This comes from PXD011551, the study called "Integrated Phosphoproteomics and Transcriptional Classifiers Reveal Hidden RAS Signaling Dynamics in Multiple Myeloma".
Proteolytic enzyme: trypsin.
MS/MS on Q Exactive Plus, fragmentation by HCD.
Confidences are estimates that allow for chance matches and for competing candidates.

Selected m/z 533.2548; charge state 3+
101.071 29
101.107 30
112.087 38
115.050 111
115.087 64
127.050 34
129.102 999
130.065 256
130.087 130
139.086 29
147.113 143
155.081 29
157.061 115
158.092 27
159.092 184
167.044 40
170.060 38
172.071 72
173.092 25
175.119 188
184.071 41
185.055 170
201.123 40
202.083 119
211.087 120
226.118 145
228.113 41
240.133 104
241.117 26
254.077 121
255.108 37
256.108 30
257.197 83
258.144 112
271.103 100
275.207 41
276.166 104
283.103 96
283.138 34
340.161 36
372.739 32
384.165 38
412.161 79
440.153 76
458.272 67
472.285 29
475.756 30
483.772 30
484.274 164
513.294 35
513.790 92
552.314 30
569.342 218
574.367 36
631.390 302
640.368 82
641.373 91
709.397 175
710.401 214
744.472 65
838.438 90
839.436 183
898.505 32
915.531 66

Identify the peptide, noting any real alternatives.
SNS(ph)WQGNLGGNKKK, 90% / S(ph)NSWQGNLGGNKKK, 5%
The doubt is over which residue is modified.

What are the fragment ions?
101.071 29 imm Q
101.107 30 imm K
112.087 38 none
115.050 111 none
115.087 64 none
127.050 34 none
129.102 999 y_1-H2O
130.065 256 none
130.087 130 y_1-NH3
139.086 29 none
147.113 143 y_1
155.081 29 none
157.061 115 none
158.092 27 none
159.092 184 imm W
167.044 40 none
170.060 38 none
172.071 72 none
173.092 25 none
175.119 188 none
184.071 41 b_2-H2O
185.055 170 b_2-NH3
201.123 40 none
202.083 119 b_2
211.087 120 none
226.118 145 none
228.113 41 none
240.133 104 none
241.117 26 none
254.077 121 none
255.108 37 none
256.108 30 none
257.197 83 y_2-H2O
258.144 112 none
271.103 100 b_3-H3PO4
275.207 41 y_2
276.166 104 none
283.103 96 none
283.138 34 none
340.161 36 none
372.739 32 y_7++
384.165 38 none
412.161 79 none
440.153 76 none
458.272 67 y_9++
472.285 29 none
475.756 30 none
483.772 30 none
484.274 164 none
513.294 35 none
513.790 92 y_10-NH3++
552.314 30 none
569.342 218 none
574.367 36 y_5
631.390 302 y_6
640.368 82 none
641.373 91 none
709.397 175 none
710.401 214 none
744.472 65 y_7
838.438 90 none
839.436 183 none
898.505 32 y_9-NH3
915.531 66 y_9

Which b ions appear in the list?
b2.

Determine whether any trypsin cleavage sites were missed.
Yes, 2; the enzyme did not cut after K12 and K13.